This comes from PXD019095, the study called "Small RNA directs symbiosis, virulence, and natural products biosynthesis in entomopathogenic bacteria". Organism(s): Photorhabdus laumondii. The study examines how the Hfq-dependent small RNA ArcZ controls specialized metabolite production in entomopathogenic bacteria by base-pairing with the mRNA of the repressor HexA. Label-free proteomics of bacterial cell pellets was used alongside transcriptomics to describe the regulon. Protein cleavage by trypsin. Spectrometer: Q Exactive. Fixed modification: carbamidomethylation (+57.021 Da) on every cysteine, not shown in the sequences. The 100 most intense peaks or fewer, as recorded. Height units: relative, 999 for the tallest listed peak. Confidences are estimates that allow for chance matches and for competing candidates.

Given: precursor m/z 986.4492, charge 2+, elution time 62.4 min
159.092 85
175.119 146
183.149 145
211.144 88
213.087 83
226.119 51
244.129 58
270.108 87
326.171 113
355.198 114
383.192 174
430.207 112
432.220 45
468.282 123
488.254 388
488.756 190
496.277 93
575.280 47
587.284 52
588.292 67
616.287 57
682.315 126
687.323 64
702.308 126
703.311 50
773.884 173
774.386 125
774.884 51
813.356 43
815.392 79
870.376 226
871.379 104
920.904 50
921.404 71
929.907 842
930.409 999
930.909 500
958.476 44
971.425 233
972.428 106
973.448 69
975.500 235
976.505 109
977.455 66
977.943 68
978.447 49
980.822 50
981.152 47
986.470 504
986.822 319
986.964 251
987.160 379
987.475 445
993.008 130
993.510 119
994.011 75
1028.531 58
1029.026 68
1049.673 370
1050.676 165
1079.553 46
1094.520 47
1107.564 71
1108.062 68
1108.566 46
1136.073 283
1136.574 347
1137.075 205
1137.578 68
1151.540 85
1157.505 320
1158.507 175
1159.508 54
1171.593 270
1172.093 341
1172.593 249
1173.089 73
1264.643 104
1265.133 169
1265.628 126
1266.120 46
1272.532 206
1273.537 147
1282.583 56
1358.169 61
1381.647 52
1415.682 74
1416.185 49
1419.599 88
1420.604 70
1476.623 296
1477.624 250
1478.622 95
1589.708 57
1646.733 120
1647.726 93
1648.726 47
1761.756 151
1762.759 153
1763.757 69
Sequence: LPN(deam)GIGFDWTGMSYQER, secure
Molecular formula: C88H126N22O28S
Error: +0.3 ppm
Matched intensity: 47%
Backbone bonds with an ion: 14 of 16
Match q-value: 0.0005
Taxon: Photorhabdus laumondii
Labelled peaks: 159.092 W immonium, 175.119 y1, 183.149 a2, 211.144 b2, 213.087 internal-PN(deam), 270.108 internal-PN(deam)G, 326.171 b3, 355.198 a4, 383.192 b4, 432.220 y3, 468.282 a5, 496.277 b5, 587.284 internal-PN(deam)GIGF, 682.315 y5, 813.356 y6, 815.392 b8, 870.376 y7, 871.379 y7+i, 920.904 y16-H2O^2, 921.404 y16-H2O^2+i, 929.907 y16^2, 930.409 y16^2+i, 930.909 y16^2+2i, 971.425 y8, 972.428 y8+i, 977.943 prec-NH3^2, 978.447 prec-NH3^2+i, 1157.505 y9, 1158.507 y9+i, 1159.508 y9+2i, 1272.532 y10, 1273.537 y10+i, 1419.599 y11, 1420.604 y11+i, 1476.623 y12, 1477.624 y12+i, 1478.622 y12+2i, 1589.708 y13, 1646.733 y14, 1647.726 y14+i, 1648.726 y14+2i, 1761.756 y15, 1762.759 y15+i, 1763.757 y15+2i